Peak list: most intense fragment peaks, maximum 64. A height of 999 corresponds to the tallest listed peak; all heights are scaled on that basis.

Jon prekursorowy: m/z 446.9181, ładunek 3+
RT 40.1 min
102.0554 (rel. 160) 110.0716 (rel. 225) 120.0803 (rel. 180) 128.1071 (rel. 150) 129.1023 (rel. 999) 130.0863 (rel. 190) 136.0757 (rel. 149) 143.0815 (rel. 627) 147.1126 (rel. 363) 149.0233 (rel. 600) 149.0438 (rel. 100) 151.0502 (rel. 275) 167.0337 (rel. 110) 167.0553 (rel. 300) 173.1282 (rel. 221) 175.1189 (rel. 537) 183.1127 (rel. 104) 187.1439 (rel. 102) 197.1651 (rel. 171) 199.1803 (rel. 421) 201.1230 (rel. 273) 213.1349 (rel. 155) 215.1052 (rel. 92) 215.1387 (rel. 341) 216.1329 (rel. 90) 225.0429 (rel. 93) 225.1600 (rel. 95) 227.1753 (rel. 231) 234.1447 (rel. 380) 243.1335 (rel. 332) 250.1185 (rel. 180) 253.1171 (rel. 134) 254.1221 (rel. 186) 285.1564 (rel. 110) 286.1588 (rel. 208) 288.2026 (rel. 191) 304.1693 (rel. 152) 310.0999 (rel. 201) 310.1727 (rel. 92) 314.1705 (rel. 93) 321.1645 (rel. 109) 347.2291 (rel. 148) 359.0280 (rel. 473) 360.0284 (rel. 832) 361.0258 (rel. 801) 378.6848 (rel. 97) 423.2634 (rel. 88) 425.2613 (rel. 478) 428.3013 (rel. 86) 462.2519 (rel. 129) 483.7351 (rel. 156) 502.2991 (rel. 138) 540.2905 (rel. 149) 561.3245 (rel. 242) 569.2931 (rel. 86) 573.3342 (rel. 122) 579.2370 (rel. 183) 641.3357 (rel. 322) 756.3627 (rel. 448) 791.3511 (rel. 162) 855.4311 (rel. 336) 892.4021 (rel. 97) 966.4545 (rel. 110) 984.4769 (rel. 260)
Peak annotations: 175.1189 is y1+ +R; 288.2026 is y2+ +L; 425.2613 is y3+ +H; 213.1349 is y3++; 540.2905 is y4+ +D; 641.3357 is y5+ +T; 756.3627 is y6+ +D; 378.6848 is y6++; 855.4311 is y7+ +V; 984.4769 is y8+ +E; 966.4545 is y8-H2O+; 483.7351 is y8-H2O++; 225.1600 is b2-NH3+; 234.1447 is b4-NH3++; 102.0554 is imm E; 110.0716 is imm H
What it could be: {"KLLEVDTDHLR": "99%"}
PTMs: none
Elemental formula: C58H99N17O19
Monoisotopic mass: 1337.7303 Da
Precursor error: +1.6 ppm
Share of listed intensity explained: 26%
Bonds covered: 8 of 10
Neutral mass: 1337.732 Da

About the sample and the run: Sample origin: Drosophila melanogaster. Protease used: trypsin. Instrument and fragmentation method: Q Exactive, HCD.